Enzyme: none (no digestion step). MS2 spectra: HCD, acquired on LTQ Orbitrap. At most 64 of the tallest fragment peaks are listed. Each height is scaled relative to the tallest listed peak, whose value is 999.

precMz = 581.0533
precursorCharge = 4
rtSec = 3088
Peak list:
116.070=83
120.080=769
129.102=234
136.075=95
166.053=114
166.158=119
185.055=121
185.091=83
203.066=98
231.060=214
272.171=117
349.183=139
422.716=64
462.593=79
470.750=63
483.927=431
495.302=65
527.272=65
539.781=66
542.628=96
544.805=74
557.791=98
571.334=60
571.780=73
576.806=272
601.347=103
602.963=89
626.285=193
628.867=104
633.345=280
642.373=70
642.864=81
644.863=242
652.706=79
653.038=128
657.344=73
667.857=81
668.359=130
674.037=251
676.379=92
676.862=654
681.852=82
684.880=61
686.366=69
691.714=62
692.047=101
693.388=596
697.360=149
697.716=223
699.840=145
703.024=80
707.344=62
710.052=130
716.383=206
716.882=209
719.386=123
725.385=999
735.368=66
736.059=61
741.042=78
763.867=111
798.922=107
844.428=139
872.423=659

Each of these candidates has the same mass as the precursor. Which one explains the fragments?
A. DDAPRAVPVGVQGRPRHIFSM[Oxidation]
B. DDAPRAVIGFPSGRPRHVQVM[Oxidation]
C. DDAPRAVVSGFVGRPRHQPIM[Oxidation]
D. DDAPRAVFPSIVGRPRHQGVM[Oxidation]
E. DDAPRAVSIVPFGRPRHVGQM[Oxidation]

Candidate D.

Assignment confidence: near certain
Labelled peaks: {"y13++": 725.385, "immonium F": 120.080, "b8+": 872.423, "y12++": 676.862, "y13-CH4SO++": 693.388, "y13+++": 483.927, "y11++": 633.345, "y10++": 576.806, "y18+++": 674.037, "y12-CH4SO++": 644.863, "y19+++": 697.716, "b2+": 231.060, "y13-NH3++": 716.882, "y13-H2O++": 716.383, "b6+": 626.285, "a8+": 844.428, "y12-H2O++ iso1": 668.359, "b20+++": 719.386, "y1+": 166.053, "y14++": 798.922, "y11-CH4SO++": 601.347, "a2+": 203.066, "int. PS": 185.091, "y12-H2O++": 667.857, "y10-CH4SO++": 544.805, "b19+++": 686.366, "y9++": 527.272, "b7-H2O+": 707.344, "y20+++": 736.059, "int. PRAVF": 571.334}